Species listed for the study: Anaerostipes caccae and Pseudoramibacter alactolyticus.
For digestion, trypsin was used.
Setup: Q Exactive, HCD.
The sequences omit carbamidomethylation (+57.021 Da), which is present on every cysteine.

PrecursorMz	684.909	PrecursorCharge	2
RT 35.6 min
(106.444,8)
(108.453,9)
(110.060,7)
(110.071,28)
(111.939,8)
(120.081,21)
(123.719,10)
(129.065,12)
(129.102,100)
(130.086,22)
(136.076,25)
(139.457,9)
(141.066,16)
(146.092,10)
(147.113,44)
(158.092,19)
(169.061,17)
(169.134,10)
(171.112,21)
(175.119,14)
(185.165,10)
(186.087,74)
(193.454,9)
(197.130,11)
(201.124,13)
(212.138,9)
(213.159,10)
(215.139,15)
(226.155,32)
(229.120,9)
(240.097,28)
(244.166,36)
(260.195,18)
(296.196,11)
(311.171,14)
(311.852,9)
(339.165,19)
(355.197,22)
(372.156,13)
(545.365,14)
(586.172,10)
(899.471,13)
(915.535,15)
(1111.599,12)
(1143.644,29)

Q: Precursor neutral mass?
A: 1367.803 Da, which is the difference m/z − 1.00728 multiplied by 2.

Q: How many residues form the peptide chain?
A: Peptide length = 12 residues.

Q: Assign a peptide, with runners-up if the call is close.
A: PKEVEQLTAILK
Posterior probability: 99%
Runners-up: none in contention

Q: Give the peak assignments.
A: 129.102 (y1-H2O) | 147.113 (y1) | 226.155 (b2) | 355.197 (b3) | 130.086 (y1-NH3) | 260.195 (y2) | 545.365 (y5)

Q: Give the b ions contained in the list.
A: b2 and b3.

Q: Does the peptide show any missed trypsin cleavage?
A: After K2; 1 in total.

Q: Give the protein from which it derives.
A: NAD-dependent protein deacetylase (cobB, E6MGV3, Pseudoramibacter alactolyticus), residues 2 to 13.

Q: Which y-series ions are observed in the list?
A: y1, y2 and y5.